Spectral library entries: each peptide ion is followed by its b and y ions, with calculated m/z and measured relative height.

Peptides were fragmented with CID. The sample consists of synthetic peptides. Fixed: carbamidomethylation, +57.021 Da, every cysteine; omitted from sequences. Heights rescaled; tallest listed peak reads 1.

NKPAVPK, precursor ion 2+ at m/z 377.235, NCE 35
(511.324, 1.00) = y5
(244.166, 0.26) = y2
(510.303, 0.18) = b5
(243.145, 0.10) = b2
(320.213, 0.05) = y6++
(147.113, 0.02) = y1
(607.356, 0.02) = b6
(343.234, 0.01) = y3
(256.166, 0.01) = y5++
(340.198, 0.01) = b3
(414.271, 0.01) = y4
(304.182, 0.01) = b6++
(639.419, 0.01) = y6
(411.235, 0.01) = b4
(206.121, 0.01) = b4++

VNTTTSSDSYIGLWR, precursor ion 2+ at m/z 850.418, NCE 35
(531.304, 1.00) = y4
(1183.574, 0.64) = y10
(1096.542, 0.51) = y9
(1284.622, 0.49) = y11
(644.388, 0.43) = y5
(743.862, 0.37) = y13++
(1009.510, 0.36) = y8
(361.198, 0.34) = y2
(894.483, 0.32) = y7
(1169.532, 0.30) = b11
(807.451, 0.25) = y6
(1339.638, 0.20) = b13
(1385.670, 0.20) = y12
(806.353, 0.14) = b8
(1056.448, 0.11) = b10
(474.282, 0.11) = y3
(1486.717, 0.11) = y13
(1525.717, 0.08) = b14
(1226.554, 0.06) = b12
(315.166, 0.05) = b3
(800.884, 0.04) = y14++
(691.326, 0.04) = b7
(517.262, 0.04) = b5
(893.385, 0.04) = b9
(416.214, 0.03) = b4
(604.294, 0.03) = b6
(642.815, 0.03) = y11++
(693.338, 0.02) = y12++
(505.259, 0.01) = y8++
(592.291, 0.01) = y10++
(1600.760, 0.01) = y14
(548.775, 0.01) = y9++

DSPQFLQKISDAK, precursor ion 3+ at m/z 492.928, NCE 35
(637.859, 1.00) = y11++
(420.209, 0.22) = y4
(525.303, 0.11) = y9++
(203.066, 0.09) = b2
(218.150, 0.08) = y2
(331.198, 0.08) = y6++
(589.332, 0.07) = y10++
(529.287, 0.06) = b9++
(451.769, 0.05) = y8++
(533.293, 0.04) = y5
(681.375, 0.04) = y12++
(333.177, 0.04) = y3
(661.388, 0.04) = y6
(630.317, 0.03) = b11++
(395.227, 0.03) = y7++
(428.178, 0.03) = b4
(572.803, 0.02) = b10++
(816.389, 0.01) = b7
(665.836, 0.01) = b12++
(688.330, 0.01) = b6
(575.246, 0.01) = b5
(944.484, 0.01) = b8
(267.150, 0.01) = y5++
(789.446, 0.01) = y7
(147.113, 0.01) = y1
(167.092, 0.01) = y3++
(1057.568, 0.01) = b9

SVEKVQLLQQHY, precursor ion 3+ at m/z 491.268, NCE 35
(643.349, 1.00) = y10++
(575.257, 0.08) = y4
(449.274, 0.06) = b8++
(187.108, 0.04) = b2
(688.341, 0.04) = y5
(784.456, 0.04) = b7
(645.862, 0.03) = b11++
(392.732, 0.02) = b7++
(578.827, 0.02) = y9++
(671.372, 0.02) = b6
(447.199, 0.02) = y3
(801.425, 0.01) = y6
(344.674, 0.01) = y5++
(513.303, 0.01) = b9++
(692.883, 0.01) = y11++
(401.216, 0.01) = y6++
(336.190, 0.01) = b6++
(288.132, 0.01) = y4++
(182.081, 0.01) = y1
(577.332, 0.01) = b10++
(319.140, 0.01) = y2
(316.150, 0.01) = b3
(160.074, 0.01) = y2++
(897.540, 0.01) = b8
(543.314, 0.01) = b5
(444.245, 0.01) = b4
(514.780, 0.01) = y8++
(1028.552, 0.01) = y8
(929.484, 0.01) = y7
(272.160, 0.01) = b5++
(224.103, 0.01) = y3++
(1025.599, 0.01) = b9

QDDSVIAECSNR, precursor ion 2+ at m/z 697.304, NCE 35
(736.304, 1.00) = y6
(849.388, 0.88) = y7
(665.267, 0.42) = y5
(536.225, 0.41) = y4
(658.304, 0.19) = b6
(545.220, 0.15) = b5
(858.384, 0.10) = b8
(633.275, 0.10) = y11++
(948.457, 0.09) = y8
(1035.489, 0.07) = y9
(376.194, 0.07) = y3
(729.341, 0.06) = b7
(1018.415, 0.05) = b9
(1150.516, 0.05) = y10
(446.152, 0.03) = b4
(359.120, 0.03) = b3
(289.162, 0.02) = y2
(575.761, 0.02) = y10++
(1105.447, 0.02) = b10
(474.732, 0.01) = y8++
(518.248, 0.01) = y9++
(368.656, 0.01) = y6++
(1265.543, 0.01) = y11
(425.198, 0.01) = y7++

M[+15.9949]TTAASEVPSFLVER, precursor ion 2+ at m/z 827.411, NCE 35
(847.467, 1.00) = y7
(1162.610, 0.32) = y10
(946.536, 0.29) = y8
(807.355, 0.22) = b8
(1233.647, 0.16) = y11
(1075.578, 0.14) = y9
(1304.684, 0.07) = y12
(708.287, 0.07) = b7
(403.230, 0.06) = y3
(516.314, 0.05) = y4
(492.212, 0.04) = b5
(1405.732, 0.04) = y13
(1251.593, 0.03) = b12
(1350.661, 0.03) = b13
(1138.509, 0.02) = b11
(750.414, 0.02) = y6
(421.175, 0.02) = b4
(304.162, 0.02) = y2
(579.244, 0.02) = b6
(663.382, 0.02) = y5
(249.090, 0.01) = b2
(1479.704, 0.01) = b14
(617.327, 0.01) = y11++
(904.408, 0.01) = b9
(350.138, 0.01) = b3
(991.440, 0.01) = b10
(703.370, 0.01) = y13++
(424.237, 0.01) = y7++
(1506.780, 0.01) = y14
(581.809, 0.01) = y10++
(538.293, 0.01) = y9++

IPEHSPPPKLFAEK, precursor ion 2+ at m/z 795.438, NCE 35
(1026.598, 1.00) = y9
(738.896, 0.37) = y13++
(564.278, 0.30) = b5
(1113.630, 0.28) = y10
(625.848, 0.23) = y11++
(722.385, 0.21) = b13++
(690.370, 0.10) = y12++
(477.246, 0.09) = b4
(929.545, 0.07) = y8
(494.261, 0.06) = y4
(607.345, 0.06) = y5
(657.864, 0.04) = b12++
(832.493, 0.04) = y7
(1250.689, 0.03) = y11
(1243.683, 0.03) = b11
(1379.732, 0.03) = y12
(347.193, 0.03) = y3
(983.531, 0.03) = b9
(1096.615, 0.03) = b10
(661.330, 0.03) = b6
(1314.720, 0.02) = b12
(557.319, 0.02) = y10++
(513.803, 0.02) = y9++
(276.155, 0.02) = y2
(340.187, 0.02) = b3
(622.345, 0.01) = b11++
(758.383, 0.01) = b7
(1443.763, 0.01) = b13
(735.440, 0.01) = y6
(465.276, 0.01) = y8++
(492.269, 0.01) = b9++
(416.750, 0.01) = y7++
(855.436, 0.01) = b8
(379.695, 0.01) = b7++
(428.222, 0.01) = b8++
(1476.785, 0.01) = y13

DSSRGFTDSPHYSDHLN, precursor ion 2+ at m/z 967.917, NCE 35
(866.364, 1.00) = b8
(901.890, 0.72) = b16++
(845.348, 0.53) = b15++
(1069.470, 0.42) = y9
(910.403, 0.35) = y16++
(1552.630, 0.25) = b14
(1350.571, 0.23) = b12
(953.396, 0.17) = b9
(1187.508, 0.16) = b11
(885.385, 0.15) = y7
(776.819, 0.14) = b14++
(982.438, 0.11) = y8
(751.337, 0.11) = b7
(748.326, 0.09) = y6
(585.263, 0.09) = y5
(383.204, 0.07) = y3
(1437.603, 0.06) = b13
(650.289, 0.04) = b6
(719.305, 0.03) = b13++
(503.221, 0.03) = b5
(1285.544, 0.03) = y11
(1050.449, 0.03) = b10
(1184.497, 0.03) = y10
(446.199, 0.03) = b4
(1489.634, 0.02) = y13
(823.371, 0.02) = y14++
(675.789, 0.02) = b12++
(594.257, 0.02) = b11++
(498.231, 0.02) = y4
(477.202, 0.01) = b9++
(1432.613, 0.01) = y12
(745.321, 0.01) = y13++
(535.239, 0.01) = y9++
(1689.689, 0.01) = b15
(592.752, 0.01) = y10++
(525.728, 0.01) = b10++
(643.276, 0.01) = y11++

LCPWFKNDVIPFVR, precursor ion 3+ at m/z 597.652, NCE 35
(759.384, 1.00) = b12++
(759.417, 1.00) = y12++
(518.309, 0.23) = y4
(637.324, 0.16) = b10++
(274.122, 0.11) = b2
(274.187, 0.11) = y2
(580.781, 0.10) = b9++
(631.393, 0.06) = y5
(259.658, 0.04) = y4++
(704.323, 0.02) = b5
(531.247, 0.02) = b8++
(1160.556, 0.02) = b9
(557.254, 0.01) = b4
(1273.640, 0.01) = b10
(730.461, 0.01) = y6
(421.256, 0.01) = y3
(316.200, 0.01) = y5++
(617.851, 0.01) = y10++
(832.417, 0.01) = b6
(710.890, 0.01) = y11++
(839.432, 0.01) = y13++
(544.317, 0.01) = y9++
(959.531, 0.01) = y8
(1061.487, 0.01) = b8
(480.269, 0.01) = y8++
(845.488, 0.01) = y7
(371.175, 0.01) = b3
(946.460, 0.01) = b7
(416.712, 0.01) = b6++
(808.918, 0.01) = b13++
(423.248, 0.01) = y7++
(685.850, 0.01) = b11++
(175.119, 0.01) = y1
(1234.694, 0.01) = y10
(1087.626, 0.01) = y9
(211.132, 0.01) = y3++
(473.734, 0.01) = b7++
(365.734, 0.01) = y6++